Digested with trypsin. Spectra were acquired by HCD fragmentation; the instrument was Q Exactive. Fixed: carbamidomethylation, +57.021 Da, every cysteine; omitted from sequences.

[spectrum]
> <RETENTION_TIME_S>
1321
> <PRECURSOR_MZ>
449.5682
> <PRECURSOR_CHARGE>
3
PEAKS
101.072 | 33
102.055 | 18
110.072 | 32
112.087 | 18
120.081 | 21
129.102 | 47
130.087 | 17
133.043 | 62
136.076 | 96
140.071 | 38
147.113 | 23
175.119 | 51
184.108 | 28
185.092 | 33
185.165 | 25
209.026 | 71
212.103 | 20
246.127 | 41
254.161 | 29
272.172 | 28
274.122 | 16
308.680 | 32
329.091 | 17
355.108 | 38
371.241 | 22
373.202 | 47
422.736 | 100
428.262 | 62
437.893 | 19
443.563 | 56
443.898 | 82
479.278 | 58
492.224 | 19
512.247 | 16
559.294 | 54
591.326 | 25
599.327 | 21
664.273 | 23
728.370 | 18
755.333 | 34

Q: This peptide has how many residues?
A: Residue count: 11.

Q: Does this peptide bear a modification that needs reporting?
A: No reportable modification.

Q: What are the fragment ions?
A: 422.736 y7++; 443.898 p-H2O+++ iso1; 133.043 Imm-C(cam); 479.278 y8++; 443.563 p-H2O+++; 559.294 y9++; 175.119 y1; 373.202 y6++; 246.127 internal CL-CO; 101.072 a1; 308.680 y5++; 254.161 y2-H2O; 272.172 y2; 599.327 y5-NH3; 212.103 b2-H2O; 102.055 Imm-E; 728.370 y6-NH3; 112.087 Imm-R-NH3; 274.122 internal CL

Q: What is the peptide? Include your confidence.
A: QTCLVETSRPR [firm]

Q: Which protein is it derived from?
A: RRM domain-containing protein (BOX15_Mlig022350g1, A0A267DRC2), residues 376 to 386 (shared; other genes: 3).

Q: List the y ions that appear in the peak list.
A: y1, y2, y5, y6, y7, y8 and y9.

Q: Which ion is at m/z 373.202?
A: The annotation at m/z 373.202 is y6++, which stands for the last 6 residues (ETSRPR), charge 2+.